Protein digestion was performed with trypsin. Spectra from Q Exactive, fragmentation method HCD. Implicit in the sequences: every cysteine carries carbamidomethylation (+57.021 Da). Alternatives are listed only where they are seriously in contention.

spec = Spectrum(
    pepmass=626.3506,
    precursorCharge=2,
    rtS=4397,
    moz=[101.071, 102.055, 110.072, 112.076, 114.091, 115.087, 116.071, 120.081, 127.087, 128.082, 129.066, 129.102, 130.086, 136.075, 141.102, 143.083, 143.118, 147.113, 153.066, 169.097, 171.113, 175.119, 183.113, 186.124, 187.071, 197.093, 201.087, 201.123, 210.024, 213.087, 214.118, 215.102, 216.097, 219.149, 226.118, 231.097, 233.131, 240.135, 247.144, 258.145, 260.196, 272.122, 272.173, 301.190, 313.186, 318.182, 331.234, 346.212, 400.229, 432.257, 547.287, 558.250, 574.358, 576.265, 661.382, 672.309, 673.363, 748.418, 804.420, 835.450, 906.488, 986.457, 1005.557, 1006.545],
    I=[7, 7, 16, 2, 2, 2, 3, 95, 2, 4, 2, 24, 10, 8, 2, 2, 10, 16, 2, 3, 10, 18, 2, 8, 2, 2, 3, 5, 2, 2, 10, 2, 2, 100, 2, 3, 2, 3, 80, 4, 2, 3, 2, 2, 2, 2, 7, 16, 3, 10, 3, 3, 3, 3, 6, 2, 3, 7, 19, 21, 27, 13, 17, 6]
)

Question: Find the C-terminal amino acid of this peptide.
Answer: That is lysine (K).

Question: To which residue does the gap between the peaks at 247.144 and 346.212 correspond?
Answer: Gap 99.068: valine (V), residue mass 99.068.

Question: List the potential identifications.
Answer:
- VFVASSSGSVAIK	almost certain, 99%

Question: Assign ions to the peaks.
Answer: 147.113 = y1, 260.196 = y2, 331.234 = y3, 574.358 = y6, 661.382 = y7, 748.418 = y8, 835.450 = y9, 906.488 = y10, 1005.557 = y11, 247.144 = b2, 346.212 = b3, 129.102 = y1-H2O, 130.086 = y1-NH3, 219.149 = a2, 143.118 = int VA-CO, 171.113 = int VA, 240.135 = int VAS-H2O, 258.145 = int VAS, 318.182 = int FVA, 120.081 = imm. F

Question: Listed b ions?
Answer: b2 and b3.

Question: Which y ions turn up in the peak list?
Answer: y1, y2, y3, y6, y7, y8, y9, y10 and y11.

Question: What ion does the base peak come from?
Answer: At m/z 219.149 the ion is a2, which denotes the first 2 residues (VF), charge 1+, minus CO.

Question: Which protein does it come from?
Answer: SH3 domain binding glutamate rich protein like 2 (SH3BGRL2, A0A674HF43), residues 194 to 206.